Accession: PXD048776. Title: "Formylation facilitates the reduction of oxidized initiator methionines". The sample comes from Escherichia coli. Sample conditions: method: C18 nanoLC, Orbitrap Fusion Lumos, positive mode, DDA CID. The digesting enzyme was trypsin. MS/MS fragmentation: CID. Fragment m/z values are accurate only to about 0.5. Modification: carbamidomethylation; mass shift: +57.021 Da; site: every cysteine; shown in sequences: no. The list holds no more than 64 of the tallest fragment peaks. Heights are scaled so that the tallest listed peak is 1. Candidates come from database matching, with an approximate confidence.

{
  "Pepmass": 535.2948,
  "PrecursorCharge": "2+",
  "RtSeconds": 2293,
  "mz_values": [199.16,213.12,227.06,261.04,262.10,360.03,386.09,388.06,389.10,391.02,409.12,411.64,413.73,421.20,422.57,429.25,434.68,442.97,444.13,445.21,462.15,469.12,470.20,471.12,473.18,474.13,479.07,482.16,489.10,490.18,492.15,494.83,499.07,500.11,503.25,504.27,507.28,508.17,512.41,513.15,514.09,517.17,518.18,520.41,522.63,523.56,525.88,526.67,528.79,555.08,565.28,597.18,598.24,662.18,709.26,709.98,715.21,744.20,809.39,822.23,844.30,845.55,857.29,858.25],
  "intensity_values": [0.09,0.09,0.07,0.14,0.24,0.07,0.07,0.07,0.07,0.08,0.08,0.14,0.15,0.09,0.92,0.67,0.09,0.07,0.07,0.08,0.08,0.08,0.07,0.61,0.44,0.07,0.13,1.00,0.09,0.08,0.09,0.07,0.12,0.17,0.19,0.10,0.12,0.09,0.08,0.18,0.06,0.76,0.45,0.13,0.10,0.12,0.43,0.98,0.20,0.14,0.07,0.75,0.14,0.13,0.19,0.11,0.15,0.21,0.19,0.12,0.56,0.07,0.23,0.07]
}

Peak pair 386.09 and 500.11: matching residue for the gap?
The step is 114.02; asparagine (N) has residue mass 114.04 and matches it.

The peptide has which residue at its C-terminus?
It is arginine (R).

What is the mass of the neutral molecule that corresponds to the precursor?
Neutral mass: 1068.575 Da; formula: (m/z − 1.00728) × 2.

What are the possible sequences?
LVLM[Oxidation]PNNPR
Estimated probability: 99%

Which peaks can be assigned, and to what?
386.09 (y3), 500.11 (y4), 597.18 (y5), 744.20 (y6), 857.29 (y7), 429.25 (y7^2+), 213.12 (b2), 473.18 (b4), 445.21 (a4), 525.88 (precursor-18^2+), 474.13 (b4 13C), 598.24 (y5 13C), 858.25 (y7 13C)

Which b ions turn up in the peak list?
b2 and b4.

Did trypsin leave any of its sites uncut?
Count: 0.

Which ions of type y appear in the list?
y3, y4, y5, y6 and y7.